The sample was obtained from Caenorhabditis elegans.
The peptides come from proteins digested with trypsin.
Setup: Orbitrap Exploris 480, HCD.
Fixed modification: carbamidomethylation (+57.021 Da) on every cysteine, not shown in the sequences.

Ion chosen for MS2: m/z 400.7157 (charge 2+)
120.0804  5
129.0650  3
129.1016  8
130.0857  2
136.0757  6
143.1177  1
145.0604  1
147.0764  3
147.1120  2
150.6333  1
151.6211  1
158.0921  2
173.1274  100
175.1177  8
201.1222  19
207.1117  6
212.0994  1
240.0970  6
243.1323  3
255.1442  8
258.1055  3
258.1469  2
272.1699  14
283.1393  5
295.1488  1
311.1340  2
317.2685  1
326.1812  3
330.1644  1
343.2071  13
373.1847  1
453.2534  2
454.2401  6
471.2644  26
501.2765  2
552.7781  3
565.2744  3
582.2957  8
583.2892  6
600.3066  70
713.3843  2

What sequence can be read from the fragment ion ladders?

The precursor's neutral mass is 799.417 Da, given m/z 400.7157 and charge 2+.

The y series goes from the C-terminus, and its starting value is water plus a proton (19.018):
y1 175.1177: +156.0999 = R
y2 272.1699: +97.0522 = P
y3 343.2071: +71.0372 = A
y4 471.2644: +128.0573 = Q
y5 600.3066: +129.0422 = E
y6 713.3843: +113.0777 = L/I
What remains between the final y ion and the whole peptide (MH+)? 87.04 = S

b ladder (N-terminus first), start = proton (1.007):
b2 201.1222: +200.1149 = a mass that would fit L/I + S, or T + V
b3 330.1644: +129.0422 = E

The spectrum is assigned to SLEQAPR, calculated mass 799.419 Da. These steps cannot tell L from I.

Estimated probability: 99%
Peak assignments:
  158.0921 y(1)-NH3
  173.1274 a(2)
  175.1177 y(1)
  201.1222 b(2)
  240.0970 int EQ-H2O
  243.1323 int LE
  255.1442 y(2)-NH3
  258.1055 int EQ
  272.1699 y(2)
  326.1812 y(3)-NH3
  330.1644 b(3)
  343.2071 y(3)
  453.2534 y(4)-H2O
  454.2401 y(4)-NH3
  471.2644 y(4)
  582.2957 y(5)-H2O
  600.3066 y(5)
  713.3843 y(6)